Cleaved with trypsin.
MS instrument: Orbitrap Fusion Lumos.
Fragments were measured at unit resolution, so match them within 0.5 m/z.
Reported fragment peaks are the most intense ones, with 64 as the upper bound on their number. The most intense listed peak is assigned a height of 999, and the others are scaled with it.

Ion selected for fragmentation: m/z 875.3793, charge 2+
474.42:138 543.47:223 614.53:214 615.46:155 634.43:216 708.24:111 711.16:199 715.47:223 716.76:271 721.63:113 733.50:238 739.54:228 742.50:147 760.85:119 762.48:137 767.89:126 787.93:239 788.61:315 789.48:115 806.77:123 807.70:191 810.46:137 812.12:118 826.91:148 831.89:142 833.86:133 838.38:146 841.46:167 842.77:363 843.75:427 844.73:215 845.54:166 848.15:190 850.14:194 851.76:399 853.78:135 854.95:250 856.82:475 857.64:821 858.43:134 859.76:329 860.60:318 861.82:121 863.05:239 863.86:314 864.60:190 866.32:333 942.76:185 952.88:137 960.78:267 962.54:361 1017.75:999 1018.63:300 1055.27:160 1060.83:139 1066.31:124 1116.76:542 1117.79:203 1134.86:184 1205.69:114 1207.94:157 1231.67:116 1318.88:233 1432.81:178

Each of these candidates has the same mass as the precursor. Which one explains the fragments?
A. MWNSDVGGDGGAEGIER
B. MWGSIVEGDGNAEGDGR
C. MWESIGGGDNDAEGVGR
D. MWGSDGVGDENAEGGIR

A

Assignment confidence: almost certain
Fragment matches: y4 = 474.42 | b5 = 634.43 | b6-H2O = 715.47 | b6 = 733.50 | a7 = 762.48 | y8 = 788.61 | y8 13C = 789.48 | precursor-H2O²⁺ = 866.32 | y10 = 960.78 | b9 = 962.54 | y11 = 1017.75 | y11 13C = 1018.63 | y12 = 1116.76 | y12 13C = 1117.79 | y13 = 1231.67 | y14 = 1318.88 | y15 = 1432.81